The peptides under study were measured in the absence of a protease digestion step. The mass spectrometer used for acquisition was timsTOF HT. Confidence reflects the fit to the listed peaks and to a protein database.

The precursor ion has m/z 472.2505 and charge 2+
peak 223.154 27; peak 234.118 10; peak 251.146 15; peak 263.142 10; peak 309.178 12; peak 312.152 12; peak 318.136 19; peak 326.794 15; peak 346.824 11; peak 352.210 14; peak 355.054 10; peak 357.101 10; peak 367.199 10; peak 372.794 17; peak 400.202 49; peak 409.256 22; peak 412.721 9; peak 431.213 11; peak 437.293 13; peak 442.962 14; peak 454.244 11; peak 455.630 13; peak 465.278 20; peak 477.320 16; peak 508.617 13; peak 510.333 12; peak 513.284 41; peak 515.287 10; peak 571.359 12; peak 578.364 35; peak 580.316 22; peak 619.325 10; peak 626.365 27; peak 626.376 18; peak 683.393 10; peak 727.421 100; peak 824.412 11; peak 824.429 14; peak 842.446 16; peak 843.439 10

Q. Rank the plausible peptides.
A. TDTLIHLM (confidence 99%)

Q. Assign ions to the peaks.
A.
727.421 y6
400.202 y3
513.284 y4
626.365 y5
842.446 y7
477.320 int. LIHL
824.429 y7-H2O
431.213 b4
263.142 y2
412.721 y7-H2O^2

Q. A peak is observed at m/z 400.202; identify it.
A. That peak, m/z 400.202, is y3: the last 3 residues (HLM), charge 1+.

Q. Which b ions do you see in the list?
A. b4.

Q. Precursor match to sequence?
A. Against the calculated m/z of 472.2495, the error is +2.1 ppm.